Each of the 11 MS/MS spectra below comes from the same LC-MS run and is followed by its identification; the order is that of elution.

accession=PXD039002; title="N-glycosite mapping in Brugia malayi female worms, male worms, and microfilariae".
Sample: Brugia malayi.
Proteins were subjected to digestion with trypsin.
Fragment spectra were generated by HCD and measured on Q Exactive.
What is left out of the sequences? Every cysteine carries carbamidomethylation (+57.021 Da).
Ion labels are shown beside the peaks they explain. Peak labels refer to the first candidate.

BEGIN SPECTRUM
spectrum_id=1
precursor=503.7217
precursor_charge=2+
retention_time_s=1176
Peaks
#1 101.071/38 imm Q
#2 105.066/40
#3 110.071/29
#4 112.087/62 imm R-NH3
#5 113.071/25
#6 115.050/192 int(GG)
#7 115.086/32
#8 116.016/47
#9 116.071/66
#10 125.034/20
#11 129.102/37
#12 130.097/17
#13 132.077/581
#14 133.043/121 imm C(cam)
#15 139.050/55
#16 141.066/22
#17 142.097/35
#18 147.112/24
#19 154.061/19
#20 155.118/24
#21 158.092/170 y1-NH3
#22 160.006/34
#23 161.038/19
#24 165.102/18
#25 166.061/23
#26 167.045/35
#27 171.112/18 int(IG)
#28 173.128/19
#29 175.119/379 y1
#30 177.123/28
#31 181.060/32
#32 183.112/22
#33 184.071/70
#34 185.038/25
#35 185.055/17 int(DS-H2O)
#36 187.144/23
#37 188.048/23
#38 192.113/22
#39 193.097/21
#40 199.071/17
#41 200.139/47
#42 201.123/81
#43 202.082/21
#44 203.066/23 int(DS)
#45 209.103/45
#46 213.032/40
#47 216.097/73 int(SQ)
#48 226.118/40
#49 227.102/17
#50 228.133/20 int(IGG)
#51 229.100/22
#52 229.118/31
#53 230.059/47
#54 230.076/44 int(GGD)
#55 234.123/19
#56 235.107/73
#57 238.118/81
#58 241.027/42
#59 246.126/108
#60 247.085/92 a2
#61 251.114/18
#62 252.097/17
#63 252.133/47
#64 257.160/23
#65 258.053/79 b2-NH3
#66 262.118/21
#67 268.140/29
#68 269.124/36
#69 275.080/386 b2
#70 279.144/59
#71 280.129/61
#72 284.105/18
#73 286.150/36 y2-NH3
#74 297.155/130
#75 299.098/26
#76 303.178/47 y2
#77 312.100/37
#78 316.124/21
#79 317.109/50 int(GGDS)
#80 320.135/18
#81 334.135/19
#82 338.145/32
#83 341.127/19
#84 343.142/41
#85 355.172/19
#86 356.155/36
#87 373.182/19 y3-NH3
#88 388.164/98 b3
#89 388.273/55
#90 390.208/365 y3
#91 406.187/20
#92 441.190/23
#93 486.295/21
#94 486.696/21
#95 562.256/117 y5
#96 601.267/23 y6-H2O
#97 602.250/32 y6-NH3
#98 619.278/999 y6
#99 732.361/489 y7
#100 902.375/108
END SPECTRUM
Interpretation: NCIGGDSQR - 99%
Formula: C37H63N15O16S | Precursor error: -0.9 ppm | Explained intensity: 56% | Order taken from the database: N1-C2, G5-D6

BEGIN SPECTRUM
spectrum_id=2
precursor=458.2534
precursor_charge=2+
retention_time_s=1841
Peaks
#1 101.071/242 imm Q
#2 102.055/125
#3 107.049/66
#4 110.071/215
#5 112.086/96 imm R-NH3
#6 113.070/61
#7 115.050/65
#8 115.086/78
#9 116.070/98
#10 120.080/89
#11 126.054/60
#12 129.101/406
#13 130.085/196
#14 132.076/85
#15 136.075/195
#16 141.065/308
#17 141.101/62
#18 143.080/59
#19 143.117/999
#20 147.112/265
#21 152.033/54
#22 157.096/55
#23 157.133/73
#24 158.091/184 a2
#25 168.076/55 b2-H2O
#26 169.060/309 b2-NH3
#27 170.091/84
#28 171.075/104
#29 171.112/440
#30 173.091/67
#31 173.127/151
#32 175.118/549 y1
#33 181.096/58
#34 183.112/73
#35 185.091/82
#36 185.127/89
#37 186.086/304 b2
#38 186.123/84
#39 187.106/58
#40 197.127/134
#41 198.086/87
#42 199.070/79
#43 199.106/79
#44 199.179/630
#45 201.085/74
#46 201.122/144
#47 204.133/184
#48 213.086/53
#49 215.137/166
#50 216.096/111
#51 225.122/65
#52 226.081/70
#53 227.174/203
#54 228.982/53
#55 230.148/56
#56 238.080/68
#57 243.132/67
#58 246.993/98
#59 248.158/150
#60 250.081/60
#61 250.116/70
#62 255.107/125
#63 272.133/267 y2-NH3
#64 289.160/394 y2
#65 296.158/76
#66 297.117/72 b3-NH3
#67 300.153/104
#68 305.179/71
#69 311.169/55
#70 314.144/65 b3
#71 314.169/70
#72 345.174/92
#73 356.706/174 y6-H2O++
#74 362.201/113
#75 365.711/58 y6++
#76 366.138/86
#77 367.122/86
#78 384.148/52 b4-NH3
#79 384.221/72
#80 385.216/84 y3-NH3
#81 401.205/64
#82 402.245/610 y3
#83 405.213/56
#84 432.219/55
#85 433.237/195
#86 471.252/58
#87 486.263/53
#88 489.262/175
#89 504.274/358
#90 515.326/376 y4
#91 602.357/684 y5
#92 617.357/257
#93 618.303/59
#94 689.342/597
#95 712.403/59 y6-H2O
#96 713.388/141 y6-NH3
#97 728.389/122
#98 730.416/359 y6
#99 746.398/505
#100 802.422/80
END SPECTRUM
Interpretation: ANQSLINR - 99%
Formula: C37H66N14O13 | Precursor error: -1.2 ppm | Explained intensity: 31% | Order taken from the database: A1-N2

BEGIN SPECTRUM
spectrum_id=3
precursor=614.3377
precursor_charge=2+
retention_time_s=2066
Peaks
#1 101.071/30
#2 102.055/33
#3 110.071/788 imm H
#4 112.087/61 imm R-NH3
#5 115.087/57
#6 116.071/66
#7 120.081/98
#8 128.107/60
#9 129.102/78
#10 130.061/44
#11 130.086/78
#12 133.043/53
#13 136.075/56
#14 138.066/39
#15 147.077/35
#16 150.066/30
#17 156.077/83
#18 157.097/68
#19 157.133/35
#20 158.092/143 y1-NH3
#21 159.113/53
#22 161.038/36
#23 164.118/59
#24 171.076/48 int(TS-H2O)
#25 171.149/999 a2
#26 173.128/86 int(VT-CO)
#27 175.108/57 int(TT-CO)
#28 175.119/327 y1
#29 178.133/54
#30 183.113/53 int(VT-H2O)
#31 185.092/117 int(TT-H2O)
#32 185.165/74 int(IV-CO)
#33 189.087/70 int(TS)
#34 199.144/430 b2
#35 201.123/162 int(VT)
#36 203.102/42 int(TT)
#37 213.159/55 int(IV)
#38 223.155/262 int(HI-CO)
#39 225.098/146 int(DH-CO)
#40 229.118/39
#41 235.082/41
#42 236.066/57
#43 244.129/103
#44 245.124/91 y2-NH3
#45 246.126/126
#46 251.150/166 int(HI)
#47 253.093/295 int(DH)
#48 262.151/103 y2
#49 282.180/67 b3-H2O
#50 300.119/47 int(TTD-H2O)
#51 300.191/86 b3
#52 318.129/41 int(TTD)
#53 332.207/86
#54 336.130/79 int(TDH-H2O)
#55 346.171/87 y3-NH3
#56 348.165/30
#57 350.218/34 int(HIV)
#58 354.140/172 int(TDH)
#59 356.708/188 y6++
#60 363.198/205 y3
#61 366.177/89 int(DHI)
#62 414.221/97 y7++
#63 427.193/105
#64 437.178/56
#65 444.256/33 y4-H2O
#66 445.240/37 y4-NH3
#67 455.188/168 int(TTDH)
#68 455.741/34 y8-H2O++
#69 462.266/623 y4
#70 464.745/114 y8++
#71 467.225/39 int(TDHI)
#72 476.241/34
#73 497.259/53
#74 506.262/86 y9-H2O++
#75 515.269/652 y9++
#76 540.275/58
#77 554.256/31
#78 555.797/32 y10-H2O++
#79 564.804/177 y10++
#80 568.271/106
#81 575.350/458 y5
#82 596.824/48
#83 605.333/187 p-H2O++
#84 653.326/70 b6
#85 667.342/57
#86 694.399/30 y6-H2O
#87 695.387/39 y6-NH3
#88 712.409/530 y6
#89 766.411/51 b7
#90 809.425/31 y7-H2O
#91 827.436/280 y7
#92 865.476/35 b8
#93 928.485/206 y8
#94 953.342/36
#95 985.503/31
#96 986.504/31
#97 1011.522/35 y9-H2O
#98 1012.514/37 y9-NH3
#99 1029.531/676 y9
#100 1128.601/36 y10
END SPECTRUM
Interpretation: VVTTDHIVTSR - 99%
Formula: C52H90N16O18 | Precursor error: -0.9 ppm | Explained intensity: 82% | Order taken from the database: none

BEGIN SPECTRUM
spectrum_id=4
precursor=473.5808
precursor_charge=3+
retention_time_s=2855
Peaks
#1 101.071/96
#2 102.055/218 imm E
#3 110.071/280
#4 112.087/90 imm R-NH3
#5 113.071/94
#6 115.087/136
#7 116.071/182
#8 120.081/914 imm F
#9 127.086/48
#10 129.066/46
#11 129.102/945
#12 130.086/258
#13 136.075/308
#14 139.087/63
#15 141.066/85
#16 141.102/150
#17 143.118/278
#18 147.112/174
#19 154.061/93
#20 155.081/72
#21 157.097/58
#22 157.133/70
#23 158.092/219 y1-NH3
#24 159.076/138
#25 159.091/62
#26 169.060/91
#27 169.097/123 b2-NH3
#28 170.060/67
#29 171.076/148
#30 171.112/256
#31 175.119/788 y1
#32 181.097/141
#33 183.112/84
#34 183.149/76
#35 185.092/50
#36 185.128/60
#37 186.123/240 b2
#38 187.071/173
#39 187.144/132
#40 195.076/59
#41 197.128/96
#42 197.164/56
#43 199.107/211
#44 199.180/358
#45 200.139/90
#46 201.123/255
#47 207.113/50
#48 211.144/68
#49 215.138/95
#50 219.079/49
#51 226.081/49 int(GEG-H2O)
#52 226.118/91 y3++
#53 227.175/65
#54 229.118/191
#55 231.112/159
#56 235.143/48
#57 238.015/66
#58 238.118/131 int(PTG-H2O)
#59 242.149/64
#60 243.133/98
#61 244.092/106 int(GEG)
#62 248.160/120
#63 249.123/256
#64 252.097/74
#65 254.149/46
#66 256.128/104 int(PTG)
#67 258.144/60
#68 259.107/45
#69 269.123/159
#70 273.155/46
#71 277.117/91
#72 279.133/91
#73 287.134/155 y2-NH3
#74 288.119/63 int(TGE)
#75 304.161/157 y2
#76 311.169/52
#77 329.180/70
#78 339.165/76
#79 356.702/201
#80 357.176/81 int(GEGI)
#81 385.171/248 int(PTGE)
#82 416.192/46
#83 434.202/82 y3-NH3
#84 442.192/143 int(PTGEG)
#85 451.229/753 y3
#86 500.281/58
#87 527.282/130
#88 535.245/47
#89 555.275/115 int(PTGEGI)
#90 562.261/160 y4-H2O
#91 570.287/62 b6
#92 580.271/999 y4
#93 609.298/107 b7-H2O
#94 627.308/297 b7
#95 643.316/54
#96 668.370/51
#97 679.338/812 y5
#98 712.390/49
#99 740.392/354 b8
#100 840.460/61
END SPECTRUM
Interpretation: GKPTGEGIVEFER - 99%
Formula: C62H99N17O21 | Precursor error: +0.3 ppm | Explained intensity: 46% | Order taken from the database: G1-K2, P3-E6

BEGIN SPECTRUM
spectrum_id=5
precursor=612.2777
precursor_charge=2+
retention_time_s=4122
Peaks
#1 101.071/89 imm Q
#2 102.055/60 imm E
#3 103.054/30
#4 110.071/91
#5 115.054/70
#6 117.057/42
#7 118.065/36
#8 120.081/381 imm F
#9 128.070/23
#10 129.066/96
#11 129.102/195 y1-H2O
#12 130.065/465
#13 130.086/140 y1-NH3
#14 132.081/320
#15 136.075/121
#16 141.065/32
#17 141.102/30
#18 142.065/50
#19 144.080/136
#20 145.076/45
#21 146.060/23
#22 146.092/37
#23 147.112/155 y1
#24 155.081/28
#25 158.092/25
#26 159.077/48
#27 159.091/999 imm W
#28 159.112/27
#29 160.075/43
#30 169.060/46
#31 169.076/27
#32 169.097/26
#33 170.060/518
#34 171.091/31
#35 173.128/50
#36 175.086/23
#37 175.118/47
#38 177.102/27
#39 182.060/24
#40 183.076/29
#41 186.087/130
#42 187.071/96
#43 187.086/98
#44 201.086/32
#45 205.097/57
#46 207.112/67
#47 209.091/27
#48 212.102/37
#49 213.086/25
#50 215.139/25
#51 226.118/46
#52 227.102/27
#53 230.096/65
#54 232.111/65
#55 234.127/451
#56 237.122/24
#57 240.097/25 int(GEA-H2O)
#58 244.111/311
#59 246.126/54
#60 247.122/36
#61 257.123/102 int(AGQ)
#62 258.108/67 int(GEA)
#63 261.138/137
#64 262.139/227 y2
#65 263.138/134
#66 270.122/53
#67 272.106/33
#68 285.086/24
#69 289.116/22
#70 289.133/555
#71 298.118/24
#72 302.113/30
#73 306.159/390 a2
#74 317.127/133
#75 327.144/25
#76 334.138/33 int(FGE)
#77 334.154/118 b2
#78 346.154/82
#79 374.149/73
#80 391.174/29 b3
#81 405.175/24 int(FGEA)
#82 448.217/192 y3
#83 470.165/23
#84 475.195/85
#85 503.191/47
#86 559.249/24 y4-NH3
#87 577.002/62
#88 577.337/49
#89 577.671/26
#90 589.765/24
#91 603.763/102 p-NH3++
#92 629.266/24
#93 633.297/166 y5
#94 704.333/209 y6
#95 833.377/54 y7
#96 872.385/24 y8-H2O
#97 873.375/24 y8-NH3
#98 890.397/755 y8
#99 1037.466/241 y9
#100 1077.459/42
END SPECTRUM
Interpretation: WFGEAGQWDK - 99%
Formula: C58H74N14O16 | Precursor error: +0.1 ppm | Explained intensity: 44% | Order taken from the database: G6-Q7

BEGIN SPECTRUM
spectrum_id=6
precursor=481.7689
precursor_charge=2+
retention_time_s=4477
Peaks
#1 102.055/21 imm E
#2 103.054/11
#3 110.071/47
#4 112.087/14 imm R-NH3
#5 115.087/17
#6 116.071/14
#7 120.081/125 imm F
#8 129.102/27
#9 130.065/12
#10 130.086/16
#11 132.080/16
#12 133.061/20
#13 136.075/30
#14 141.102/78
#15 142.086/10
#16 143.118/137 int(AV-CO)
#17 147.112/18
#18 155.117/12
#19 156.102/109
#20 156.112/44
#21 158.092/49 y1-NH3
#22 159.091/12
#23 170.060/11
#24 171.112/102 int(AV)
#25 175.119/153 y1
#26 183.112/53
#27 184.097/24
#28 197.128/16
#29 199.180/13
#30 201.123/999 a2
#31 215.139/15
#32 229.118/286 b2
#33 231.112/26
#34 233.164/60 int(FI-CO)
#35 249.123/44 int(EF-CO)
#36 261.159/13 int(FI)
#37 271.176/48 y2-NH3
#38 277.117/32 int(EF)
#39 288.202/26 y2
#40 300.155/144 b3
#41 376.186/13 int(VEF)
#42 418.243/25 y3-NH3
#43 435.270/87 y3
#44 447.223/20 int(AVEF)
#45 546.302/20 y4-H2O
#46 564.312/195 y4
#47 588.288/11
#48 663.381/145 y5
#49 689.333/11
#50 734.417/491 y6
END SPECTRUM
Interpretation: DIAVEFIR - 99%
Formula: C44H71N11O13 | Precursor error: -0.0 ppm | Explained intensity: 83% | Order taken from the database: D1-I2

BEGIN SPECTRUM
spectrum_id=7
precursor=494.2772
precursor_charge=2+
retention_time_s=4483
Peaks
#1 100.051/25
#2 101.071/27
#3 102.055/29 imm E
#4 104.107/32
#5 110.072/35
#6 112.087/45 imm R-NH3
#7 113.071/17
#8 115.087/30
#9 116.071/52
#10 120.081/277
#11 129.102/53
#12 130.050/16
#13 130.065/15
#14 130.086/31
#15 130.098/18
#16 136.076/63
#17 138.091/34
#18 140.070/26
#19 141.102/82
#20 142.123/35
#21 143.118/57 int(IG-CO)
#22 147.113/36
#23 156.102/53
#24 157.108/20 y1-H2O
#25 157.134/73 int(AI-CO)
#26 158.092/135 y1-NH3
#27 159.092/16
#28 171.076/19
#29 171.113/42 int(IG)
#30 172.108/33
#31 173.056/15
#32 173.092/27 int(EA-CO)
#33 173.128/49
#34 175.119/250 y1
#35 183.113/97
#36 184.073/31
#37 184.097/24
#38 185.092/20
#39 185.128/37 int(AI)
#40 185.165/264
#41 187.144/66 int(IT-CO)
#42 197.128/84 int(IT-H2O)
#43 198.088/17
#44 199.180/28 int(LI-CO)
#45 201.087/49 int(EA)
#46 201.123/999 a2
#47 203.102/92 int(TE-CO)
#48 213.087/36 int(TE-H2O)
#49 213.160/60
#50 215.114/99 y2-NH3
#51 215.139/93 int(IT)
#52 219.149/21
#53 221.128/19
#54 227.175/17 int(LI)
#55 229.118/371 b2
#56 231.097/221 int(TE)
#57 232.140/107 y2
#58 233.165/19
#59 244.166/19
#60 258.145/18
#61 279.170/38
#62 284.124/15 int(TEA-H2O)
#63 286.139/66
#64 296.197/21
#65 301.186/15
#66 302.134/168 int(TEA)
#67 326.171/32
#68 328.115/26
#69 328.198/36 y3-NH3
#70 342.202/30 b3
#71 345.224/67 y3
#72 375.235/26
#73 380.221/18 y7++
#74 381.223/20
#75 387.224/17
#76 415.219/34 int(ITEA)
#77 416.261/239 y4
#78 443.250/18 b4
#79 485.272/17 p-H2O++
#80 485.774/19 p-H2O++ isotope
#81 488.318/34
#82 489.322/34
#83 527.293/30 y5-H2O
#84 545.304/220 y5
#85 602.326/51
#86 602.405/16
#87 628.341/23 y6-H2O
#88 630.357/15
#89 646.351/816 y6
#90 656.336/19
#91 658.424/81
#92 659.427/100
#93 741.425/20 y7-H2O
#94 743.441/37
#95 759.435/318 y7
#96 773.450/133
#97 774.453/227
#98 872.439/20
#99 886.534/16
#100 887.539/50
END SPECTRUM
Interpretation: DLITEAIGR - 99%
Formula: C42H74N12O15 | Precursor error: +0.2 ppm | Explained intensity: 64% | Order taken from the database: D1-L2
Likely also present: VLDGLLTVR (2+, m/z 493.31): b2 213.160, y3 375.235, y4 488.318, y6 658.424, y7 773.450, y8 886.534

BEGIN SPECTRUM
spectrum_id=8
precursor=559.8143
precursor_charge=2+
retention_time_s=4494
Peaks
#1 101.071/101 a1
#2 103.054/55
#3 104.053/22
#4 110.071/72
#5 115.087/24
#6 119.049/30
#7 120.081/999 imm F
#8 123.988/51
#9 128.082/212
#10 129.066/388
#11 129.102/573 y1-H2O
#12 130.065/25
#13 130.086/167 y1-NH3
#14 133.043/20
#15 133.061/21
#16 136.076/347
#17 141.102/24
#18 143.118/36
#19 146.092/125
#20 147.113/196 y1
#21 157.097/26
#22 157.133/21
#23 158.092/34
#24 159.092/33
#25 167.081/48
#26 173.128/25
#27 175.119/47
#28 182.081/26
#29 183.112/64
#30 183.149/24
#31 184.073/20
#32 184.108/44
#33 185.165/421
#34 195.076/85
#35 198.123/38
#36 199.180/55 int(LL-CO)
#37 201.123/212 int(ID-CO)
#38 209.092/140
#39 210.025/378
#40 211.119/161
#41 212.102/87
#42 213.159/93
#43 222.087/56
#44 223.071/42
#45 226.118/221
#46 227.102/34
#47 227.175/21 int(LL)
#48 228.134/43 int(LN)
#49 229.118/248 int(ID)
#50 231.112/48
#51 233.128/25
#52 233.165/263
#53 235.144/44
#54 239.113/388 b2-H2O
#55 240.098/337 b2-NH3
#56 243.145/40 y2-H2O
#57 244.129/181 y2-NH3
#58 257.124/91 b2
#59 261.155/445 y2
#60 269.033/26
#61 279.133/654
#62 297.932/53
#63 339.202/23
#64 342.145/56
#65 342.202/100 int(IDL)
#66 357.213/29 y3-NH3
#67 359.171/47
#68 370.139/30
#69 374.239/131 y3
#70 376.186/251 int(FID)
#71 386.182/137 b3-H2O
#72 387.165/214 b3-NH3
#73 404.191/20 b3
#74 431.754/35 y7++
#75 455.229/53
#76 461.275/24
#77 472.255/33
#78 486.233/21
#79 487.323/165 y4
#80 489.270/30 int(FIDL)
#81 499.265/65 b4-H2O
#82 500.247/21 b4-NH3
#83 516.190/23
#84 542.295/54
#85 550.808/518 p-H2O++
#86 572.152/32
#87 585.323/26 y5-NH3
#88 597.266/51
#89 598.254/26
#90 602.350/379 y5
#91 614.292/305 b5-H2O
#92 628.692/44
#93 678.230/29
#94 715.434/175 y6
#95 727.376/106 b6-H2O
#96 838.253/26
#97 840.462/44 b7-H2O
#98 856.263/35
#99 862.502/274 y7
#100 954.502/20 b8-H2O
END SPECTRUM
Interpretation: QQFIDLLNK - 99%
Formula: C51H83N13O15 | Precursor error: +0.8 ppm | Explained intensity: 57% | Order taken from the database: none

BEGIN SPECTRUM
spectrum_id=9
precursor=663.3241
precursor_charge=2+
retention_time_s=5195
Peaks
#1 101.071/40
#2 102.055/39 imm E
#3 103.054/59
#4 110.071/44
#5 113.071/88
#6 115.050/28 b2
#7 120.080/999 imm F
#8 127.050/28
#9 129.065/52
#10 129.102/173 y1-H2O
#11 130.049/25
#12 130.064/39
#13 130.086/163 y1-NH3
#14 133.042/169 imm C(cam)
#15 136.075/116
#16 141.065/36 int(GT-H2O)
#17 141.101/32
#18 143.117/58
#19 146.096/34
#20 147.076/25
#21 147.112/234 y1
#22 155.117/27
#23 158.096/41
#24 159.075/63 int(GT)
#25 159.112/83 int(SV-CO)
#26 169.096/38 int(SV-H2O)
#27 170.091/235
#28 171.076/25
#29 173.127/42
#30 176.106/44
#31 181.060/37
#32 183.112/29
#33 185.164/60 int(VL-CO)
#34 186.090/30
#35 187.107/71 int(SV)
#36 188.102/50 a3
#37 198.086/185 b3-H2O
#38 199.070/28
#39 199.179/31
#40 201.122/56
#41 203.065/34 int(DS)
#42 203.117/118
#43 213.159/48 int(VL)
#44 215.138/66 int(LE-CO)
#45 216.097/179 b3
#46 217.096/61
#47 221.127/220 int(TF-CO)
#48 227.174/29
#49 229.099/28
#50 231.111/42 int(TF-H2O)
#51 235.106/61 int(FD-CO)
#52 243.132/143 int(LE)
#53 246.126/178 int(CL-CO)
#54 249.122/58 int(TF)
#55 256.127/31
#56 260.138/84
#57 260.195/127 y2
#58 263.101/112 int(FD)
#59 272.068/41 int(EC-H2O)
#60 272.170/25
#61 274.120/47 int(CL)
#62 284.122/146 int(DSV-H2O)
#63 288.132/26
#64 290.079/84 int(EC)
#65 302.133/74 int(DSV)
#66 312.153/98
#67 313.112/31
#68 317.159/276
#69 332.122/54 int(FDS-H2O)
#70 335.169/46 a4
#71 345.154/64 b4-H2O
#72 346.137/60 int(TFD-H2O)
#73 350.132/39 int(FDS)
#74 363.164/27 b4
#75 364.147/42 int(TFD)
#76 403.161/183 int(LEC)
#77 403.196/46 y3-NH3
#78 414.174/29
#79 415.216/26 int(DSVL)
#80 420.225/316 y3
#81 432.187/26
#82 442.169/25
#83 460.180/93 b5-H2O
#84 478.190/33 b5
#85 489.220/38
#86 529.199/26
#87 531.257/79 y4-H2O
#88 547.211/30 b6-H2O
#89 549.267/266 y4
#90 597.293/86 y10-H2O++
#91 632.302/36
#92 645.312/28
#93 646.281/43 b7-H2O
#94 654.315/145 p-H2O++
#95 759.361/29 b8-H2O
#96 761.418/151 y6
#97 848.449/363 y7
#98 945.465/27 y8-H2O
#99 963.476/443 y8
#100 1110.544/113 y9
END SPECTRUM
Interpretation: GGTFDSVLECLK - 99%
Formula: C57H92N14O20S | Precursor error: +0.3 ppm | Explained intensity: 75% | Order taken from the database: V7-L8

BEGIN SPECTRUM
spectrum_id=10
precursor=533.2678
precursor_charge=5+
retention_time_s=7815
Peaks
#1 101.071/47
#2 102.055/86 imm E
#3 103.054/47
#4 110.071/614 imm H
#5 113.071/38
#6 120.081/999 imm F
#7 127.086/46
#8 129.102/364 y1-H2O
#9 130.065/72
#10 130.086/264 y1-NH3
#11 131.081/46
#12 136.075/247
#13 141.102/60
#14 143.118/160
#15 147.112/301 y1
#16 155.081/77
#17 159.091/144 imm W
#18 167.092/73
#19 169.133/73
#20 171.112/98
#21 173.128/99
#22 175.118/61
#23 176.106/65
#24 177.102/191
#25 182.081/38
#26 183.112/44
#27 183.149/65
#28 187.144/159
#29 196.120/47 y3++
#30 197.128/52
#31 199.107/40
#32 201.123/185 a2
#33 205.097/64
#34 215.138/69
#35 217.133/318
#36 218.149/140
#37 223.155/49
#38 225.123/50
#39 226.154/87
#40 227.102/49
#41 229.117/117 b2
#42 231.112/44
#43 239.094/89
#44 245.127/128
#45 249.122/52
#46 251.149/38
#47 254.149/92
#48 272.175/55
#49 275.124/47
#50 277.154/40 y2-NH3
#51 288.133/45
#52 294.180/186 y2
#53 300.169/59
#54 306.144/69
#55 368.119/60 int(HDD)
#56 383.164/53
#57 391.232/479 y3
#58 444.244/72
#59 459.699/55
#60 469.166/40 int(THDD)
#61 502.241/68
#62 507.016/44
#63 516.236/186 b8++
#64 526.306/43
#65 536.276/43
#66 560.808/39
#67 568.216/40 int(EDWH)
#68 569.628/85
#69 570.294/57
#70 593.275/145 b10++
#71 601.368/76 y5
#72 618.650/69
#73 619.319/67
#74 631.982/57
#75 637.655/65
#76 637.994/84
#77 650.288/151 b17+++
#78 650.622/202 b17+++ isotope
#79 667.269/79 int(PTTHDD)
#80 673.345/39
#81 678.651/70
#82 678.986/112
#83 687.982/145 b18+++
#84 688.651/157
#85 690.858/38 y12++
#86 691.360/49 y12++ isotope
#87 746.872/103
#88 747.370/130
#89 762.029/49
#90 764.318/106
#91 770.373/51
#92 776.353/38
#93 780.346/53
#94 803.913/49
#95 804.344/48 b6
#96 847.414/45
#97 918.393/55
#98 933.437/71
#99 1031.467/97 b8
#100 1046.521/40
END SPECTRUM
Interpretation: VEDWHHINPGPPTTHDDIPIPFK - 90%
Formula: C123H176N32O35 | Precursor error: +1.9 ppm | Explained intensity: 48% | Order taken from the database: V1-E2, D3-H6, I7-N8, P9-G10, P12-D17, P19-I20

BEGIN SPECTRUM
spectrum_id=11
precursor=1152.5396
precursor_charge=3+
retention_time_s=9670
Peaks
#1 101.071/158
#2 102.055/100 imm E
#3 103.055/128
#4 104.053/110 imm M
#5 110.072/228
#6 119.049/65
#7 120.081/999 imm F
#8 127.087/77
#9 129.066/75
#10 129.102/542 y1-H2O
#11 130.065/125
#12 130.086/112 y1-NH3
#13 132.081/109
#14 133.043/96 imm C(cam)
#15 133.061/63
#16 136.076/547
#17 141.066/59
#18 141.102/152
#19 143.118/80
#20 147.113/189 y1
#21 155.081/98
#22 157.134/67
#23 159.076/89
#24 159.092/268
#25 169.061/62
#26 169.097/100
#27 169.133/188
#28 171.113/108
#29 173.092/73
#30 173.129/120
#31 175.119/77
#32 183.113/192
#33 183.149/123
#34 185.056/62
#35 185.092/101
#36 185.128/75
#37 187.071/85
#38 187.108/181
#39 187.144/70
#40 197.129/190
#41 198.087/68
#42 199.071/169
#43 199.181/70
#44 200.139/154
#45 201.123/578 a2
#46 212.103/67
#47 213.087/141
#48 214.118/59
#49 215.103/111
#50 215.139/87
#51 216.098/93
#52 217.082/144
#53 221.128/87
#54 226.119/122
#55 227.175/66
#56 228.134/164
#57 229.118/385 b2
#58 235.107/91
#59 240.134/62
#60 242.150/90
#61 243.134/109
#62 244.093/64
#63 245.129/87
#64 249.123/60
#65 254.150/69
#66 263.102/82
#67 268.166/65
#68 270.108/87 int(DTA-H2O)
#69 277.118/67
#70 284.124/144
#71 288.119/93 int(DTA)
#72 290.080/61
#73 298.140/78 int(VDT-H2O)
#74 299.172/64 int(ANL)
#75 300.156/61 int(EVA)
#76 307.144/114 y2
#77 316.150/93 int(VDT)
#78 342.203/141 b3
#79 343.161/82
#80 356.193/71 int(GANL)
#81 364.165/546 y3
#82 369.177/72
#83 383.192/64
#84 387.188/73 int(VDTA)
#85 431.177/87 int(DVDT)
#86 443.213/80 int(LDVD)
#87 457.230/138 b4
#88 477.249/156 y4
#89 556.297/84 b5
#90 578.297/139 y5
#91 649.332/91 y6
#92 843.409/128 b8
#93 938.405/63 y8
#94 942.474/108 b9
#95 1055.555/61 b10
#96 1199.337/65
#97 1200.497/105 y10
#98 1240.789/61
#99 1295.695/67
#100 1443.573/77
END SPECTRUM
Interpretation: DLLDVDTAVLMGANLATEVANEDFCEATIGCK - 99%
Formula: C145H235N37O54S3 | Precursor error: +0.8 ppm | Explained intensity: 44% | Order taken from the database: D1-L2, D6-A8, M11-E22, D23-F24, C25-E26